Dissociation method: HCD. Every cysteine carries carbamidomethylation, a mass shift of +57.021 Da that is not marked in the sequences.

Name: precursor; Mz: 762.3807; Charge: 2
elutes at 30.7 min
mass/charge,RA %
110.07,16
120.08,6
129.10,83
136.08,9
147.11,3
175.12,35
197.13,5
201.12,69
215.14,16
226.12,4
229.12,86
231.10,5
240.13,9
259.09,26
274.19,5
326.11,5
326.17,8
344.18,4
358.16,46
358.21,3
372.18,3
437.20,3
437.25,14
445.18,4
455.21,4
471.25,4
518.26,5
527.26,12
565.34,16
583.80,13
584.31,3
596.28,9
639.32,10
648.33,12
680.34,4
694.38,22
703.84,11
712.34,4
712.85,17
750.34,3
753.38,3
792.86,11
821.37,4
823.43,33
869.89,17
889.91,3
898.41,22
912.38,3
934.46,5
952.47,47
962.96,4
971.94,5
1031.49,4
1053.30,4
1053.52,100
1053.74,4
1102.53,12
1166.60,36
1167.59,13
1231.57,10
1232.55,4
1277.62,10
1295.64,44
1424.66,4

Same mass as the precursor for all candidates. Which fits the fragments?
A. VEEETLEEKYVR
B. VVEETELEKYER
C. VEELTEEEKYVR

Result: C, VEELTEEEKYVR. The b and y ions that match come to 13 for A, 2 for B and 17 for C.

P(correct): 99%
What each peak is: 1053.52 [y8] | 229.12 [b2] | 201.12 [a2] | 952.47 [y7] | 358.16 [b3] | 1295.64 [y10] | 1166.60 [y9] | 175.12 [y1] | 823.43 [y6] | 259.09 [internal EE] | 694.38 [y5] | 712.85 [y11^2] | 215.14 [internal LT] | 565.34 [y4] | 437.25 [y3] | 583.80 [y9^2] | 648.33 [y10^2] | 527.26 [y8^2] | 703.84 [y11-H2O^2] | 639.32 [y10-H2O^2] | 136.08 [immonium Y] | 326.17 [internal ELT-H2O] | 197.13 [internal LT-H2O] | 274.19 [y2] | 231.10 [internal TE] | 934.46 [y7-H2O] | 518.26 [y8-H2O^2] | 471.25 [b4] | 344.18 [internal ELT] | 753.38 [parent-H2O^2] | 372.18 [internal EEL]